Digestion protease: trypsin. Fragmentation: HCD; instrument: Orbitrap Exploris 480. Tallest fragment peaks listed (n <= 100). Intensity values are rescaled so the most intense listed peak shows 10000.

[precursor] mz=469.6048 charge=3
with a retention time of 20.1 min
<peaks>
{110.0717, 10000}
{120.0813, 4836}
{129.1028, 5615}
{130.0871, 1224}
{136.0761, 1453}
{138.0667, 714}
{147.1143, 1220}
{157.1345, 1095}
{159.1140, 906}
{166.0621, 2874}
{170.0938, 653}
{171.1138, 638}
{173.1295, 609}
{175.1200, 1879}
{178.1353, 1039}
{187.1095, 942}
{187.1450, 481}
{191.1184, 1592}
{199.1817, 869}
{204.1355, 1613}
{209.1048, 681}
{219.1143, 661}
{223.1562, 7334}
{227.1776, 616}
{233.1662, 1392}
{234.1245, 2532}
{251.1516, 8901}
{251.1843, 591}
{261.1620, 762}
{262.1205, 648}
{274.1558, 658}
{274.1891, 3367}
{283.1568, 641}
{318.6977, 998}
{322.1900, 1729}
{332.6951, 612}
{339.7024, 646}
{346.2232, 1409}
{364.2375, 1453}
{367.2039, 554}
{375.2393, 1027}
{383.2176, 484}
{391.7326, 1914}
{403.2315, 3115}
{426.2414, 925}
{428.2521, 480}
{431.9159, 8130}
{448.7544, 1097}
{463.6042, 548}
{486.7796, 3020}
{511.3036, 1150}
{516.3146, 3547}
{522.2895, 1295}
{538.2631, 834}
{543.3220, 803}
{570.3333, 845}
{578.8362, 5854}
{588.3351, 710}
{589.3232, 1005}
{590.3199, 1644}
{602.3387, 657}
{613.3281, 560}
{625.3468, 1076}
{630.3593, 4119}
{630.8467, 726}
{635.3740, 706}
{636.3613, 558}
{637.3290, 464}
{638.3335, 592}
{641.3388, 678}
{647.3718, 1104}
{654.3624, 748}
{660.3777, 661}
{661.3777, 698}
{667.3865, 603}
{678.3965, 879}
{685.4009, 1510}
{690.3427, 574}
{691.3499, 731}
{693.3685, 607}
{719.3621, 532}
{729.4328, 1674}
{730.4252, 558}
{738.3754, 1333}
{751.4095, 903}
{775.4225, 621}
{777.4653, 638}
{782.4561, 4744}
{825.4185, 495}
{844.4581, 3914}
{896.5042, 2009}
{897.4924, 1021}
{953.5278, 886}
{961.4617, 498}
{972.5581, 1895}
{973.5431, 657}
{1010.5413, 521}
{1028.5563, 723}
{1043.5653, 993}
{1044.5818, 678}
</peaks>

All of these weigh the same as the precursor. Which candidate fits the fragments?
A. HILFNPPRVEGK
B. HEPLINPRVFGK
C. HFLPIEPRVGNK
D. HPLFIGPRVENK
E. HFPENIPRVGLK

HILFNPPRVEGK, option A.

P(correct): 0.99
Matched peaks: 110.0717 -> imm H, 251.1516 -> b2, 223.1562 -> a2, 578.8362 -> y10++, 129.1028 -> y1-H2O, 120.0813 -> imm F, 782.4561 -> y7, 234.1245 -> internal FN-CO, 896.5042 -> y8, 391.7326 -> y7++, 204.1355 -> y2, 685.4009 -> y6, 364.2375 -> b3, 346.2232 -> b3-H2O, 233.1662 -> internal LF-CO, 522.2895 -> y9++, 130.0871 -> y1-NH3, 147.1143 -> y1, 511.3036 -> b4, 448.7544 -> y8++, 625.3468 -> b5, 1043.5653 -> y9, 187.1095 -> y2-NH3, 199.1817 -> internal IL-CO, 570.3333 -> y5-H2O, 261.1620 -> internal LF, 630.8467 -> b11++, 635.3740 -> y11++, 602.3387 -> b10++, 262.1205 -> internal FN, 227.1776 -> internal IL, 667.3865 -> y6-H2O, 463.6042 -> precursor-H2O+++, 383.2176 -> y7-NH3++